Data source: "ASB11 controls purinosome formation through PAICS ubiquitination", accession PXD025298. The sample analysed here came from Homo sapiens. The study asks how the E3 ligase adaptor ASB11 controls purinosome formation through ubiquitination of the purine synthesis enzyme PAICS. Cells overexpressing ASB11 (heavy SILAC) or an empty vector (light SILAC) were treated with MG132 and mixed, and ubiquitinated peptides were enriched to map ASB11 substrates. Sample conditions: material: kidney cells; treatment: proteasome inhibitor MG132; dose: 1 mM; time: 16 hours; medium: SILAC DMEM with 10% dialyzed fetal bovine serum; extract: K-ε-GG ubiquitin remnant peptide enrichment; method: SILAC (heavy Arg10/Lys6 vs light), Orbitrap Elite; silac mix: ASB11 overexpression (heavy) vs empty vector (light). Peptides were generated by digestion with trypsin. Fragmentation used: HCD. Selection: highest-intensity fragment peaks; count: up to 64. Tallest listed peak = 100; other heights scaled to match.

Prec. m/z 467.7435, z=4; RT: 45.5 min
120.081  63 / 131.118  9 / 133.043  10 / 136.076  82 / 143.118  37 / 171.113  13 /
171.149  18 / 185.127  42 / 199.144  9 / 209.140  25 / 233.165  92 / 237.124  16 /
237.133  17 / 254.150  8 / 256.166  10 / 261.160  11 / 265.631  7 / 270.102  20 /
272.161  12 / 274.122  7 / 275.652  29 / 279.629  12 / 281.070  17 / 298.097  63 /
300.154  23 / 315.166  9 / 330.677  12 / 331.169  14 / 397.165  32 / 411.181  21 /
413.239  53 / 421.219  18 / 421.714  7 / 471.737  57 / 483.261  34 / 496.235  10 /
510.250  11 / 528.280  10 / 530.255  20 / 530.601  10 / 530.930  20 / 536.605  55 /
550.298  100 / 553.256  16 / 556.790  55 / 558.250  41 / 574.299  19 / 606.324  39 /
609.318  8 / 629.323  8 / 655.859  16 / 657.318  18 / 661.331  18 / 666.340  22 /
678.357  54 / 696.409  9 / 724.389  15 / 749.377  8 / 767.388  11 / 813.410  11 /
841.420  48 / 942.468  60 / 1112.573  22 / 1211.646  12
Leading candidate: FIC[Carbamidomethyl]HVVGITYQHIDR[Label:13C(6)15N(4)]
Posterior probability: 0.99
PTMs: carbamidomethylation on C3 and a heavy SILAC label on R15; Elemental formula: C78[13C]6H128N20[15N]4O22S; Calculated monoisotopic mass: 1866.9438 Da; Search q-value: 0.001; From protein: Eukaryotic translation initiation factor 3 subunit K (EIF3K, Q9UBQ5); Residues: 141-155; Organism: Homo sapiens
Peak identities:
120.081  63 <imm(F)> / 131.118  9 <unknown> / 133.043  10 <imm(C(cam))> / 136.076  82 <imm(Y)> / 143.118  37 <int GI-CO> / 171.113  13 <int GI> /
171.149  18 <int VV-CO> / 185.127  42 <y1> / 199.144  9 <int VV> / 209.140  25 <int HV-CO> / 233.165  92 <a2> / 237.124  16 <unknown> /
237.133  17 <int HV> / 254.150  8 <int GIT-H2O> / 256.166  10 <int VVG> / 261.160  11 <b2> / 265.631  7 <unknown> / 270.102  20 <int C[Carbamidomethyl]H-CO> /
272.161  12 <int GIT> / 274.122  7 <int IC[Carbamidomethyl]> / 275.652  29 <y4²⁺> / 279.629  12 <b4²⁺> / 281.070  17 <unknown> / 298.097  63 <int C[Carbamidomethyl]H> /
300.154  23 <y2> / 315.166  9 <unknown> / 330.677  12 <y5-H2O²⁺> / 331.169  14 <y5-NH3²⁺> / 397.165  32 <int C[Carbamidomethyl]HV> / 411.181  21 <int IC[Carbamidomethyl]H> /
413.239  53 <y3> / 421.219  18 <unknown> / 421.714  7 <unknown> / 471.737  57 <y7²⁺> / 483.261  34 <y12³⁺> / 496.235  10 <int C[Carbamidomethyl]HVV> /
510.250  11 <int IC[Carbamidomethyl]HV> / 528.280  10 <y8²⁺> / 530.255  20 <a4> / 530.601  10 <unknown> / 530.930  20 <unknown> / 536.605  55 <y13³⁺> /
550.298  100 <y4> / 553.256  16 <unknown> / 556.790  55 <y9²⁺> / 558.250  41 <b4> / 574.299  19 <y14³⁺> / 606.324  39 <y10²⁺> /
609.318  8 <unknown> / 629.323  8 <a5> / 655.859  16 <y11²⁺> / 657.318  18 <b5> / 661.331  18 <y5-NH3> / 666.340  22 <unknown> /
678.357  54 <y5> / 696.409  9 <unknown> / 724.389  15 <y12²⁺> / 749.377  8 <unknown> / 767.388  11 <unknown> / 813.410  11 <b7> /
841.420  48 <y6> / 942.468  60 <y7> / 1112.573  22 <y9> / 1211.646  12 <y10>